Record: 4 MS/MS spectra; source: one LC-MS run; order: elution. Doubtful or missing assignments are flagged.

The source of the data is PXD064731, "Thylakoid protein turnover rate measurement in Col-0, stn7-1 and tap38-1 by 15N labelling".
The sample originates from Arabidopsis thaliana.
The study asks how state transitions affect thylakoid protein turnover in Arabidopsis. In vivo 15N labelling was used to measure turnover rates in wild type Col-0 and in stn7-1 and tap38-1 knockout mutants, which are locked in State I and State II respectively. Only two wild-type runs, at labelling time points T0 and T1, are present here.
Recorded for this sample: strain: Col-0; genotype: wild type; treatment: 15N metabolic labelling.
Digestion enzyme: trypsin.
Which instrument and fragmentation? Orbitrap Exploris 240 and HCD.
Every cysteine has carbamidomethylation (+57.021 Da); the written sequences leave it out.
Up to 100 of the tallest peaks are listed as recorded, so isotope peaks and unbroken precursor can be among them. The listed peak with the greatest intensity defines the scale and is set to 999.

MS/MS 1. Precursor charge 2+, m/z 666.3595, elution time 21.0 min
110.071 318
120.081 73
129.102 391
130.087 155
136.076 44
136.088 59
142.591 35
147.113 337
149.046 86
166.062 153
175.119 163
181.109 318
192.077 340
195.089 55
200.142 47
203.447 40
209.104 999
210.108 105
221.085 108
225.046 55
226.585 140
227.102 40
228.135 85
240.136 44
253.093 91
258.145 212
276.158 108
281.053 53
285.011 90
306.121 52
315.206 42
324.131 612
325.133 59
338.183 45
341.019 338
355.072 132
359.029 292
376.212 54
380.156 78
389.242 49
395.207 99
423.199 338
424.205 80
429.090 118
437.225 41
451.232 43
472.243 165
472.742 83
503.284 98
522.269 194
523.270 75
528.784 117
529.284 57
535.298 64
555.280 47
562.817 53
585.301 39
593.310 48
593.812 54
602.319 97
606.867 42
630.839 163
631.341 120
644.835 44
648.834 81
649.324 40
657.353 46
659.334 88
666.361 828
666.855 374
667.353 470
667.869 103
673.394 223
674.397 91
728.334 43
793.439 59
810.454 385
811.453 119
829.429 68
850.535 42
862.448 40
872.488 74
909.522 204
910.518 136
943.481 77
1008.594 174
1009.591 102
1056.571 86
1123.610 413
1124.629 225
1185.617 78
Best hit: AHDVVHGLNLEK [high, 99%]
Modifications: none
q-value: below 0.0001
Observed mass: 1330.704 Da
Fragment ions: 110.071 (immonium H), 129.102 (y1-H2O), 130.087 (y1-NH3), 147.113 (y1), 181.109 (a2), 195.089 (int(HG)), 200.142 (int(LN-CO)), 209.104 (b2), 210.108 (b2 isotope), 228.135 (int(LN)), 253.093 (int(HD)), 258.145 (y2-H2O), 276.158 (y2), 306.121 (b3-H2O), 324.131 (b3), 325.133 (b3 isotope), 389.242 (y3), 395.207 (a4), 423.199 (b4), 424.205 (b4 isotope), 451.232 (int(HDVV)), 472.243 (b9^2), 472.742 (b9^2 isotope), 503.284 (y4), 522.269 (b5), 523.270 (b5 isotope), 528.784 (b10^2), 529.284 (b10^2 isotope), 593.310 (b11^2), 593.812 (b11^2 isotope), 630.839 (y11^2), 631.341 (y11^2 isotope), 657.353 (precursor-H2O^2), 659.334 (b6), 666.361 (precursor^2), 673.394 (y6), 674.397 (y6 isotope), 793.439 (y7-NH3), 810.454 (y7), 811.453 (y7 isotope), 829.429 (b8), 909.522 (y8), 910.518 (y8 isotope), 943.481 (b9), 1008.594 (y9), 1009.591 (y9 isotope), 1056.571 (b10), 1123.610 (y10), 1185.617 (b11)

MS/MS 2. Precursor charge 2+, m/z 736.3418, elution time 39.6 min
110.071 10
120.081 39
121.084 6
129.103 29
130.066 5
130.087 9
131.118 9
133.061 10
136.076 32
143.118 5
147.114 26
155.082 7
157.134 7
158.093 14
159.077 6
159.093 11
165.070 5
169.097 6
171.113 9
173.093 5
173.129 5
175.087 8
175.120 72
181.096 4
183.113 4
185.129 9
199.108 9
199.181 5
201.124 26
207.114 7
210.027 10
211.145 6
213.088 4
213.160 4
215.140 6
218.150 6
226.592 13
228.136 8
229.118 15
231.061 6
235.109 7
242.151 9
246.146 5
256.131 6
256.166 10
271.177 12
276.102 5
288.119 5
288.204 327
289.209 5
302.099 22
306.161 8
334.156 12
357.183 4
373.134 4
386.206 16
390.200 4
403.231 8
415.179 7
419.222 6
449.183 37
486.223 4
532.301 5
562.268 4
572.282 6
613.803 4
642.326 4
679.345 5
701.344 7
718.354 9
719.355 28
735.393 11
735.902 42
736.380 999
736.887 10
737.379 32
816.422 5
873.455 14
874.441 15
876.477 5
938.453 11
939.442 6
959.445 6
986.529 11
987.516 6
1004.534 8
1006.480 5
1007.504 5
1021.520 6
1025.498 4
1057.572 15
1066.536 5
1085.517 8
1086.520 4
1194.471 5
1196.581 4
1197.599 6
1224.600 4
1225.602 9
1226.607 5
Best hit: MGPTFGAMM[Oxidation]ISGQK [medium, 80%]; else MGPTFGAM[Oxidation]MISGQK [very low, 10%]
Observed mass: 1470.669 Da
Fragment ions, taking the likeliest candidate: 120.081 (immonium F), 121.084 (immonium F isotope), 129.103 (y1-H2O), 130.087 (y1-NH3), 147.114 (y1), 419.222 (y4), 532.301 (y5), 642.326 (y12^2), 679.345 (y6), 938.453 (y9), 1021.520 (y10-CH4SO), 1085.517 (y10), 1086.520 (y10 isotope)

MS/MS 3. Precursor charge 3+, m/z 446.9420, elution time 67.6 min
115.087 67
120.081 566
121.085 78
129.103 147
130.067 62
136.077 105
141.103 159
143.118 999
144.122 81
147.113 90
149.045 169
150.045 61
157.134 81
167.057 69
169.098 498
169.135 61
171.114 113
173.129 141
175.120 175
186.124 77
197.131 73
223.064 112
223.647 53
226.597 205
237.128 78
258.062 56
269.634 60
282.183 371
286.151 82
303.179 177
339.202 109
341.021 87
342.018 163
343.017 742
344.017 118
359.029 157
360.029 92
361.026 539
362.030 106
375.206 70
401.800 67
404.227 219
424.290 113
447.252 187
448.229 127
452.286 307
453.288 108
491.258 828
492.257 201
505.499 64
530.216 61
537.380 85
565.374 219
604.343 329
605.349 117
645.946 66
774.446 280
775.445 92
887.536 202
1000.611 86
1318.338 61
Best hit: GIPAILGIISTQR [high, 99%]
Modifications: none
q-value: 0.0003
Observed mass: 1337.804 Da
Fragment ions: 141.103 (int(PA-CO)), 143.118 (a2), 144.122 (a2 isotope), 169.098 (int(PA)), 171.114 (b2), 175.120 (y1), 237.128 (y4-H2O^2), 282.183 (int(IPA)), 286.151 (y2-NH3), 303.179 (y2), 339.202 (b4), 404.227 (y3), 424.290 (a5), 452.286 (b5), 453.288 (b5 isotope), 491.258 (y4), 492.257 (y4 isotope), 537.380 (a6), 565.374 (b6), 604.343 (y5), 605.349 (y5 isotope), 774.446 (y7), 775.445 (y7 isotope), 887.536 (y8), 1000.611 (y9)

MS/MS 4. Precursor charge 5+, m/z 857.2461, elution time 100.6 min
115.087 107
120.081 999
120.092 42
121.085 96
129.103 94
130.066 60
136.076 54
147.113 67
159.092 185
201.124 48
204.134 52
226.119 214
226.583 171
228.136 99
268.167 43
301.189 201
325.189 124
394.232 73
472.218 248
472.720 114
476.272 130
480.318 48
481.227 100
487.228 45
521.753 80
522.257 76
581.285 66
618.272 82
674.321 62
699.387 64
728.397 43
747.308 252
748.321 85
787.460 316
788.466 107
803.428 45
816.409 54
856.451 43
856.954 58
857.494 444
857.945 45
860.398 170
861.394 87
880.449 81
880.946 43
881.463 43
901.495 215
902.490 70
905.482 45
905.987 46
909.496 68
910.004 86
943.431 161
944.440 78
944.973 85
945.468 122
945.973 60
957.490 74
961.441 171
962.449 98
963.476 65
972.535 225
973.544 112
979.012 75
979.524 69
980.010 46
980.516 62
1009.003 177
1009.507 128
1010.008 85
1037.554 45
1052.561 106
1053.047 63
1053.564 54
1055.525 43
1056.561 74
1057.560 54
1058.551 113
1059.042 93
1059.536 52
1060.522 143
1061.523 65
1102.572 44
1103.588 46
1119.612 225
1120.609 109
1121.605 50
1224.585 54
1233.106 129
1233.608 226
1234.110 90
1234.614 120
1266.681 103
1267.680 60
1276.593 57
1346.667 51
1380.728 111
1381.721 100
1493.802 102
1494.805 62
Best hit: RNDTMELTVTDIEKLEQVFSDPQVLNFFANPTITVEK [high, 99%]
Modifications: none
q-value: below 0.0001
Observed mass: 4281.194 Da
Fragment ions: 120.081 (immonium F), 121.085 (immonium F isotope), 129.103 (y1-H2O), 130.066 (y2-NH3^2), 147.113 (y1), 201.124 (int(TV)), 226.119 (int(PQ)), 228.136 (int(QV)), 325.189 (int(PQV)), 394.232 (y7^2), 472.218 (b8-H2O^2), 472.720 (b8-H2O^2 isotope), 476.272 (y4), 481.227 (b8^2), 487.228 (b4), 521.753 (b9-H2O^2), 522.257 (b9-H2O^2 isotope), 581.285 (b10^2), 618.272 (b5), 699.387 (int(PQVLNF)), 747.308 (b6), 787.460 (y7), 788.466 (y7 isotope), 860.398 (b7), 861.394 (b7 isotope), 880.449 (b15^2), 880.946 (b15^2 isotope), 901.495 (y8), 902.490 (y8 isotope), 909.496 (y16^2), 910.004 (y16^2 isotope), 943.431 (b8-H2O), 944.440 (b8-H2O isotope), 944.973 (b16^2), 945.468 (b16^2 isotope), 945.973 (b16^2 2nd isotope), 961.441 (b8), 962.449 (b8 isotope), 972.535 (y9), 973.544 (y9 isotope), 1009.003 (b17^2), 1009.507 (b17^2 isotope), 1010.008 (b17^2 2nd isotope), 1058.551 (b18^2), 1060.522 (b9), 1061.523 (b9 isotope), 1102.572 (y10-NH3), 1119.612 (y10), 1120.609 (y10 isotope), 1121.605 (y10 2nd isotope), 1224.585 (b21-NH3^2), 1233.106 (b21^2), 1233.608 (b21^2 isotope), 1234.110 (b21^2 2nd isotope), 1234.614 (b21^2 3rd isotope), 1266.681 (y11), 1267.680 (y11 isotope), 1276.593 (b11), 1380.728 (y12), 1381.721 (y12 isotope), 1493.802 (y13), 1494.805 (y13 isotope)